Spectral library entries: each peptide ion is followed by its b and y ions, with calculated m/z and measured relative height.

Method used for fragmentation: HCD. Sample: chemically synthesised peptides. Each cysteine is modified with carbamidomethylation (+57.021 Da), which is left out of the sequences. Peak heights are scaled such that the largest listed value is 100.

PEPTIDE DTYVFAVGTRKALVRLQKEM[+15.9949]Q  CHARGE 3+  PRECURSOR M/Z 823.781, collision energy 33
147.076	35	y1
217.082	45	b2
294.112	14	y2
380.145	58	b3
479.214	27	b4
551.249	4	y4
626.282	5	b5
655.349	2	b12 2+
679.308	3	y5
758.443	3	y12 2+
761.425	2	b14 2+
808.967	2	y13 2+
837.478	19	y14 2+
839.475	5	b15 2+
887.012	19	y15 2+
922.530	43	y16 2+
960.047	4	b17 2+
996.065	100	y17 2+
1024.094	11	b18 2+
1045.599	45	y18 2+
1088.615	11	b19 2+
1127.130	18	y19 2+
1162.133	2	b20 2+

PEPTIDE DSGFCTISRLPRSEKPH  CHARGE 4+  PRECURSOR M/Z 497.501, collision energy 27
156.077	18	y1
203.066	9	b2
253.130	1	y2
260.088	1	b3
402.895	1	y10 3+
425.730	1	y7 2+
440.590	1	y11 3+
474.272	6	y12 3+
493.245	12	b13 3+
527.616	31	y13 3+
576.638	22	y14 3+
595.646	100	y15 3+
624.656	9	y16 3+
850.453	1	y7

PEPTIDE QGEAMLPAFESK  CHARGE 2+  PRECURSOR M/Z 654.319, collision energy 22
147.113	1	y1
186.087	6	b2
234.145	7	y2
315.130	13	b3
339.676	1	y6 2+
363.187	4	y3
386.167	7	b4
396.219	1	y7 2+
461.739	1	y8 2+
497.257	1	y9 2+
510.256	3	y4
517.208	7	b5
561.779	2	y10 2+
581.293	2	y5
590.289	1	y11 2+
630.292	13	b6
678.346	100	y6
791.430	40	y7
798.381	1	b8
922.470	20	y8
945.450	1	b9
993.507	17	y9
1074.492	2	b10
1122.550	5	y10
1161.525	1	b11
1179.571	3	y11

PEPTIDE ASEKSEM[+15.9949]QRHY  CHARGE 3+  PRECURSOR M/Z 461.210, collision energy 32
159.076	32	b2
182.081	42	y1
319.140	25	y2
375.671	10	y5 2+
475.241	13	y3
483.709	53	y7 2+
547.756	100	y8 2+
600.775	12	b10 2+
612.277	45	y9 2+
632.289	16	b6
655.793	57	y10 2+
750.335	13	y5
879.378	15	y6
966.410	39	y7

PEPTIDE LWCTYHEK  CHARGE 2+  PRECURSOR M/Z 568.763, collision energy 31
147.113	4	y1
276.155	5	y2
300.171	26	b2
413.214	18	y3
419.182	5	y6 2+
431.189	1	b6 2+
460.201	3	b3
512.221	15	y7 2+
576.278	9	y4
677.325	22	y5
837.356	100	y6
861.371	1	b6
990.414	1	b7
1023.435	19	y7

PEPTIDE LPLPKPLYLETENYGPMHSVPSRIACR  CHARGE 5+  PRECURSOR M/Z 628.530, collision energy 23
175.119	3	y1
211.144	60	b2
323.718	2	b6 2+
324.228	24	b3
380.260	4	b7 2+
394.877	3	y10 3+
430.232	5	y7 2+
461.792	29	b8 2+
470.908	13	y12 3+
479.766	2	y8 2+
489.915	20	y13 3+
518.334	30	b9 2+
523.282	13	y9 2+
544.270	17	y14 3+
549.376	2	b5
582.284	35	y15 3+
582.855	23	b10 2+
591.812	14	y10 2+
633.379	9	b11 2+
657.332	3	y11 2+
658.981	100	y17 3+
697.900	6	b12 2+
701.995	68	y18 3+
705.858	22	y12 2+
734.369	31	y13 2+
739.690	25	y19 3+
754.922	5	b13 2+
759.513	5	b7
762.404	4	y6
794.044	3	y20 3+
815.901	9	y14 2+
864.090	15	y22 3+
872.922	8	y15 2+
922.576	12	b8
937.443	3	y16 2+
939.139	3	y24 3+
987.967	4	y17 2+
1035.660	4	b9
1052.489	2	y18 2+
1164.703	3	b10

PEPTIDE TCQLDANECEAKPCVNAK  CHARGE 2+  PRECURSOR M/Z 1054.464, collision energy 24
332.193	16	y3
390.144	16	b3
503.228	15	b4
618.255	21	b5
688.345	100	y6
803.335	18	b7
803.353	18	y14 2+
816.440	21	y7
887.477	15	y8
923.925	26	y16 2+
932.378	13	b8
1305.593	17	y11
1419.635	11	y12
1420.583	23	b12
1490.673	26	y13
1718.784	11	y15

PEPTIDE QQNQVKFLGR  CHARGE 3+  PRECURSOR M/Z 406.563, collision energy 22
173.116	4	y3 2+
175.119	5	y1
232.140	29	y2
246.650	8	y4 2+
257.124	5	b2
310.698	48	y5 2+
345.224	38	y3
360.232	35	y6 2+
371.167	10	b3
424.261	14	y7 2+
481.283	100	y8 2+
492.293	88	y4
499.226	24	b4
620.388	15	y5
719.456	5	y6

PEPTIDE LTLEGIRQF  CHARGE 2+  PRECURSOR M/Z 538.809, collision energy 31
166.086	8	y1
215.139	46	b2
294.145	2	y2
328.223	1	b3
431.743	2	y7 2+
450.246	14	y3
457.266	2	b4
563.330	6	y4
620.352	85	y5
749.394	94	y6
783.472	3	b7
862.478	100	y7
963.526	34	y8

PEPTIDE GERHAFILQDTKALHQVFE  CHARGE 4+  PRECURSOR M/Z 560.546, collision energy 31
148.060	92	y1
187.071	6	b2
240.619	10	b4 2+
276.138	17	b5 2+
295.129	94	y2
343.172	5	b3
349.672	56	b6 2+
394.197	5	y3
406.214	57	b7 2+
462.756	100	b8 2+
486.269	3	y8 2+
489.928	3	b13 3+
526.785	30	b9 2+
536.793	21	y9 2+
551.268	21	b5
573.309	59	b15 3+
584.299	65	b10 2+
615.995	67	b16 3+
634.823	9	b11 2+
649.018	18	b17 3+
658.336	8	y11 2+
698.041	9	b18 3+
698.337	32	b6
698.870	8	b12 2+
714.878	13	y12 2+
734.389	9	b13 2+
771.420	10	y13 2+
772.399	5	y6
790.931	12	b14 2+
811.421	33	b7
843.436	9	y7
859.460	34	b15 2+
923.490	5	b16 2+
924.505	14	b8

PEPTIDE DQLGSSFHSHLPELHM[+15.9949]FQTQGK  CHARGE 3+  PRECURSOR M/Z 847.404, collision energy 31
147.113	12	y1
204.134	15	y2
244.093	100	b2
357.177	5	b3
433.241	7	y4
666.324	26	y11 2+
708.367	5	y6
791.396	20	y13 2+
855.403	6	y7
903.441	7	y15 2+
992.462	8	y8
1064.007	7	y18 2+
1092.518	26	y19 2+
1096.481	15	b10
1209.565	15	b11
1331.641	17	y11

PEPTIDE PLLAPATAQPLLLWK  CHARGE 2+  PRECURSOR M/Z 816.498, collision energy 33
147.113	10	y1
211.144	100	b2
324.228	80	b3
333.192	16	y2
395.265	29	b4
446.276	5	y3
619.369	11	y11 2+
769.497	25	y6
968.593	5	y8
1069.641	7	y9
1237.730	49	y11
1308.767	13	y12
1421.851	6	y13

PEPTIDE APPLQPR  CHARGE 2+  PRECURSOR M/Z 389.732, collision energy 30
169.097	24	b2
175.119	15	y1
266.150	2	b3
272.172	5	y2
305.687	15	y5 2+
354.214	28	y6 2+
400.230	7	y3
513.314	7	y4
610.367	100	y5